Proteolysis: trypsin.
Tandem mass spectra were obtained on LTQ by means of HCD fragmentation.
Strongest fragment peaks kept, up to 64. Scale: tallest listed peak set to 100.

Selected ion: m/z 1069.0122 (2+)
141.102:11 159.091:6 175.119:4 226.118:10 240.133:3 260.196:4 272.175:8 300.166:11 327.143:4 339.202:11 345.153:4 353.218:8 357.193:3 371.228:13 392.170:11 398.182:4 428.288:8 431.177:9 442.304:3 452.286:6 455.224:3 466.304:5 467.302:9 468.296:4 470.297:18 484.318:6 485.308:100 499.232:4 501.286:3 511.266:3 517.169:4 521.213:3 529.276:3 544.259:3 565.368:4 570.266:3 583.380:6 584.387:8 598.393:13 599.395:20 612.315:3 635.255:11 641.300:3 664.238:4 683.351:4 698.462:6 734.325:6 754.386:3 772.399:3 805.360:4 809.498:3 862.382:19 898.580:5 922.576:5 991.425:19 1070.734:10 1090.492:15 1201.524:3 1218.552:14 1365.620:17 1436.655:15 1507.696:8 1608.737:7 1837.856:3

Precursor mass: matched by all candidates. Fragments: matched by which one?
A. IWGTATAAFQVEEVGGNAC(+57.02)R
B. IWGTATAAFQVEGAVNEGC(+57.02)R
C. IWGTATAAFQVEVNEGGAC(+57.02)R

B; IWGTATAAFQVEGAVNEGC(+57.02)R.

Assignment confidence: almost certain
Fragment assignments: 991.425 y9, 862.382 y8, 1365.620 y12, 1090.492 y10, 1436.655 y13, 1218.552 y11, 635.255 y5, 392.170 y3, 272.175 a2, 1507.696 y14, 1608.737 y15, 734.325 y6, 159.091 W immonium, 327.143 WGT-H2O internal, 683.351 b7-H2O, 175.119 y1, 805.360 y7, 345.153 WGT internal, 529.276 b5, 521.213 y4, 772.399 b8, 511.266 b5-H2O, 1201.524 y11-NH3, 754.386 b8-H2O, 357.193 b3, 612.315 b6-H2O, 1837.856 y18